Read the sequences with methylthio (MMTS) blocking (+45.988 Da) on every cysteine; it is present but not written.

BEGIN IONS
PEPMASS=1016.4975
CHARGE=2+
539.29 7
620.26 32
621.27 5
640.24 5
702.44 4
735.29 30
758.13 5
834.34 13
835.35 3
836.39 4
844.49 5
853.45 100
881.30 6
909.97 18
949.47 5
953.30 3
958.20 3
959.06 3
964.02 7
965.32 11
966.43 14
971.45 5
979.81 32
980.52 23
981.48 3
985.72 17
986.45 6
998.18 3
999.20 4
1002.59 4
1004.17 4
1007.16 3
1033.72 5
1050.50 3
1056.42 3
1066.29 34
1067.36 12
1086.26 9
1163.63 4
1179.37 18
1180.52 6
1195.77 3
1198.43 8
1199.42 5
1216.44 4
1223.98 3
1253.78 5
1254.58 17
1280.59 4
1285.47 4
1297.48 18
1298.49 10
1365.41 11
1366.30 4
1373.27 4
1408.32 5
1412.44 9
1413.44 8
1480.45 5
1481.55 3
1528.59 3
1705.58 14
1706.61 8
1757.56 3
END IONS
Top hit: VNIPQDWITMVDPCVQK [90%]
Chemical formula: C89H142N22O26S3; Calculated mass: 2030.9628 Da; Precursor error: +8.7 ppm; Cleavages seen: 11 of 16; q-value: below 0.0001; Observed mass: 2030.980 Da; Stretches of unproven order: V1-N2, P4-Q5, P13-V15, Q16-K17
Annotated peaks:
y5	620.26
y5+i	621.27
y6	735.29
y7	834.34
b7-NH3	836.39
b7 or y14(2+)	853.45
y15(2+)	909.97
y8	965.32
b8	966.43
b9-NH3	1050.50
y9	1066.29
y10	1179.37
b10	1198.43
b10+i	1199.42
b11-NH3	1280.59
b11	1297.48
b11+i	1298.49
y11	1365.41
y11+i	1366.30
b12	1412.44
b12+i	1413.44
y12	1480.45
y14	1705.58
y14+i	1706.61
b15	1757.56

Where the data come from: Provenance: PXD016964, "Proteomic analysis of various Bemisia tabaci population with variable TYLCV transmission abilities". The sample under study is from Bemisia tabaci. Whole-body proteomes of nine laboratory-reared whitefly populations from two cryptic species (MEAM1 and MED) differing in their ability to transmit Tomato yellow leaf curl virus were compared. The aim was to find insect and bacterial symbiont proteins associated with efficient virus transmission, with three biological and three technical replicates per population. The sample: material: whole adult insects; medium: cotton seedlings. Protease: trypsin. Instrument | LTQ Orbitrap Velos. MS2 resolution: low (0.5 m/z tolerance).